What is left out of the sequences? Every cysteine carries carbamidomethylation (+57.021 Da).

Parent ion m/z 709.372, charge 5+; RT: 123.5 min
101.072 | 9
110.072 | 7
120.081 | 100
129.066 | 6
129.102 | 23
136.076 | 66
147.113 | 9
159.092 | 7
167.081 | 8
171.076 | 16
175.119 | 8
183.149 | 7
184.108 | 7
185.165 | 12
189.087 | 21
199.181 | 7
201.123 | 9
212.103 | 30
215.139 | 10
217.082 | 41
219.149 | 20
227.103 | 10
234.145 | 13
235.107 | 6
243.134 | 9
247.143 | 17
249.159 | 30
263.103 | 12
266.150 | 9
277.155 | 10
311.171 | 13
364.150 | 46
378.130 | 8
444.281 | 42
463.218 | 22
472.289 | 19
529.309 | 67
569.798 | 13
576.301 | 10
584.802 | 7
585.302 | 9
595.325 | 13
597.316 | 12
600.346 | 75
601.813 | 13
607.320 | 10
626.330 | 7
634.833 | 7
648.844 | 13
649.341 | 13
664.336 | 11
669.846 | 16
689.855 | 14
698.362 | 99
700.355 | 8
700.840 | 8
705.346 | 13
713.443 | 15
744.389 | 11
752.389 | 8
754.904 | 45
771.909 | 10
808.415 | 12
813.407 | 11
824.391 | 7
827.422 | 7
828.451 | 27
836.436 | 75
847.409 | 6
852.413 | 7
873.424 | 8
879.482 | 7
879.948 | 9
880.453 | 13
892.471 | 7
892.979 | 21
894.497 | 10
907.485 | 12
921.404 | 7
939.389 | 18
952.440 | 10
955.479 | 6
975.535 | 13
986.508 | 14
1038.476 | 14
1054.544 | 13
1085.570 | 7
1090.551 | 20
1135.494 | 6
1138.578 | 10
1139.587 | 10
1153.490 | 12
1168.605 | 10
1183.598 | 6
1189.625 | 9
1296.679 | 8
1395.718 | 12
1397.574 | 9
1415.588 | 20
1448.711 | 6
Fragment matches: y1 +K = 147.11, y2 +S = 234.15, y4 +PL = 444.28, y9 = 1054.54, y10^2 +N = 584.80, y12^2 +GI = 669.85, y13 +G = 1395.72, y13^2 = 698.36, y14^2 +I = 754.90, y15^2 +Y = 836.44, y16^2 +I = 892.98, b2 +TD = 217.08, b3 +F = 364.15, b4 +V = 463.22, b5 +L = 576.30, b6 +E = 705.35, b7 +F = 852.41, b10^2 +PRP = 601.81, b12 +VM[+15.9949] = 1448.71, b15^2 +PNV = 879.95, y1-18 = 129.10, y15-18^2 = 827.42, a2 = 189.09, internal PN-28 = 184.11, internal LS = 201.12, internal PN = 212.10, internal LE-28 = 215.14, internal FV-28 = 219.15, internal DF-28 = 235.11, internal LE = 243.13, internal FV = 247.14, internal IY-28 = 249.16, internal DF = 263.10, internal IY = 277.16, internal PNV = 311.17, internal PRPVM[+15.9949] = 597.32, imm Q = 101.07, imm H = 110.07, imm F = 120.08, imm Y = 136.08, y10^2 iso1 = 585.30, b15^2 iso1 = 880.45
Best hit: TDFVLEFPRPVM[+15.9949]PNVIYIGGINCHQGKPLSK
Estimated probability: 0.99
Mods: oxidation on M12
Chemical formula: C161H252N42O44S2
Calculated mass: 3541.8214 Da
Matched intensity: 56%
Cleavages seen: 18 of 30
Precursor neutral mass: 3541.824 Da
Residues the ladder does not order: T1-D2, P8-P10, V11-M12, P13-V15, G20-I21, C23-K27, P28-L29
Looks chimeric with: EHINLGCDVDFDIAGPSIR [z=3] - y1 = 175.12, y4 = 472.29, y5 = 529.31, y6 = 600.35, b5 = 607.32, b6 = 664.34, y8 = 828.45, y10 = 1090.55, b10 = 1153.49, y11 = 1189.63, b12 = 1415.59

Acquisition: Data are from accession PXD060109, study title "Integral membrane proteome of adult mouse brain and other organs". The sample analysed here came from Mus musculus. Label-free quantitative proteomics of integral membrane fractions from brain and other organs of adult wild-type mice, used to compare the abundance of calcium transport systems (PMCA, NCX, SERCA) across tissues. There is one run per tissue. The sample: genotype: wild type; material: kidney; extract: integral membrane fraction (carbonate-extracted); time: adult. Proteins were proteolysed with trypsin.